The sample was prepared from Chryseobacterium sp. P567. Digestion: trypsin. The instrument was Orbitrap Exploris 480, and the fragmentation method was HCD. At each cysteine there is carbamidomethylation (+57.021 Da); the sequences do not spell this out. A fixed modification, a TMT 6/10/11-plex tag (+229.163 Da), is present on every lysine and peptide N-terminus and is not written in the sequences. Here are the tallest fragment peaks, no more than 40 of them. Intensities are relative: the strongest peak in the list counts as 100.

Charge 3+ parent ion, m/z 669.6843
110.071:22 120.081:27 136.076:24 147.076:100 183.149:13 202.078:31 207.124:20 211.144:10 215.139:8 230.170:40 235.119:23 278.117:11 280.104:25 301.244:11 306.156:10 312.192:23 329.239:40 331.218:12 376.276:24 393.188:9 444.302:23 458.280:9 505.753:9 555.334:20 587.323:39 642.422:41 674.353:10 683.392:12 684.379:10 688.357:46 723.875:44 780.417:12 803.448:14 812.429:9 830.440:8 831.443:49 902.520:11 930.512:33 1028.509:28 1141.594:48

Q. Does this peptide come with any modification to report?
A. No modification to report.

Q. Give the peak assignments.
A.
  110.071 immonium H
  147.076 y1
  183.149 LP-28 internal
  207.124 PH-28 internal
  211.144 LP internal
  230.170 tag ion
  235.119 PH internal
  278.117 y2
  301.244 a1
  306.156 PHA internal
  329.239 b1
  555.334 b3
  683.392 b4
  688.357 b10^2
  723.875 b11^2
  780.417 b12^2
  812.429 b5
  1028.509 b7
  1141.594 b8

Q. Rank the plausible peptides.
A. VPEQESELPHALLGMQ
Assignment confidence: 99%

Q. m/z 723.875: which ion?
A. That's b11^2 at m/z 723.875, in other words the first 11 residues (VPEQESELPHA), charge 2+.

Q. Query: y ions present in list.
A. y1 and y2.

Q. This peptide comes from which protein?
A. Ribonuclease Y (rny, A0AAD0YZQ4, Chryseobacterium indologenes), residues 375 to 390 (not unique: other genes encoding it, 1).